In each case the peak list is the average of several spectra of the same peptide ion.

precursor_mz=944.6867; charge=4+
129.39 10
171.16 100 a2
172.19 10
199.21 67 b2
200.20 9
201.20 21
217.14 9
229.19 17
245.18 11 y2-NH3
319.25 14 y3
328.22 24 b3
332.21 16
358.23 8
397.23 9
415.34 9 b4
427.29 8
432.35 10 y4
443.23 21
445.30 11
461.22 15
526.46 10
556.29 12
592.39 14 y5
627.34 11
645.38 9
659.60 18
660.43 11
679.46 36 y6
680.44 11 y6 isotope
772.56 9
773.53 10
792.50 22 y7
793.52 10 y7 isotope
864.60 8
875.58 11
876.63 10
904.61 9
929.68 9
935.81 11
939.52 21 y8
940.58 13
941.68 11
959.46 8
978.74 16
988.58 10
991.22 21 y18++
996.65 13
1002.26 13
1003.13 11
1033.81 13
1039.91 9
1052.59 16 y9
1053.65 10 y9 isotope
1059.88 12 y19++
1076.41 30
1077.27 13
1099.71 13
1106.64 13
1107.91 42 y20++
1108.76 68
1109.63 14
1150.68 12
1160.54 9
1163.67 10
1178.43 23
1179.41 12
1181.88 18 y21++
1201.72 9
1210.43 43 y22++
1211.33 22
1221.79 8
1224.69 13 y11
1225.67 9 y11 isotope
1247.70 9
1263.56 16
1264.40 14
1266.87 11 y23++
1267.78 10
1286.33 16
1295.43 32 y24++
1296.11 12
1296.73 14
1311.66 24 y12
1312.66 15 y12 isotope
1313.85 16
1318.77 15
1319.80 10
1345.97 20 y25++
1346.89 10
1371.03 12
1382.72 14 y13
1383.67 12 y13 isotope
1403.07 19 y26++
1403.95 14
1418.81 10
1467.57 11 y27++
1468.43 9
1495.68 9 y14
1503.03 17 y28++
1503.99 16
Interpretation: VVESEDIAENTGLGFPHTSHC(+57.02)LASGDIM(+15.99)ISC(+57.02)LGDK - firm
Bonds covered: 25 of 34

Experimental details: Taxonomy: Zea mays. Fragment ions were generated by HCD. Fragment m/z values are accurate only to about 0.5.